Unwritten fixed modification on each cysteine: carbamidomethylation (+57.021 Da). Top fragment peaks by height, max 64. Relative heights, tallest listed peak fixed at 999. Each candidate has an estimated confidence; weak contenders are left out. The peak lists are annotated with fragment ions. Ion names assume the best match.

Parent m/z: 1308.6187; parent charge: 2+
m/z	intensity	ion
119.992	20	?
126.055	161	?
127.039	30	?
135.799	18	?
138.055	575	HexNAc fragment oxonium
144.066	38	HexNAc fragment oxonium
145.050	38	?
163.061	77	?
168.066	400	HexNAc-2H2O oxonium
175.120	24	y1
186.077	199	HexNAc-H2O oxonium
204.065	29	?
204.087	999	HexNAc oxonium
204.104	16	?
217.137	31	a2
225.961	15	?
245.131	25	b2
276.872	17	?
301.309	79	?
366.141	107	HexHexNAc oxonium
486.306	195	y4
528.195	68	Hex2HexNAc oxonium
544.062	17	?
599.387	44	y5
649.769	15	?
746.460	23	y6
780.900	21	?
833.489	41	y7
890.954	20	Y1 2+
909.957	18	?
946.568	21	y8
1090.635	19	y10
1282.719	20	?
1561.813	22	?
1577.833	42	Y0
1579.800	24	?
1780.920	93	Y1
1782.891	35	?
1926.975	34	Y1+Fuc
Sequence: MIENGSLSFLPTLR, glycosylated (about 1038 Da of glycan, composition uncertain)
Assignment confidence: 0.90
Observed mass: 2615.223 Da

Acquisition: The sample was taken from Homo sapiens. Experimental condition: material: articular cartilage; clinical group: normal (Collins grade 0-1); treatment: no treatment; time: 21 days culture; medium: low-glucose phenol red-free DMEM. Protease: trypsin. Acquisition details: instrument Q Exactive HF-X, fragmentation HCD.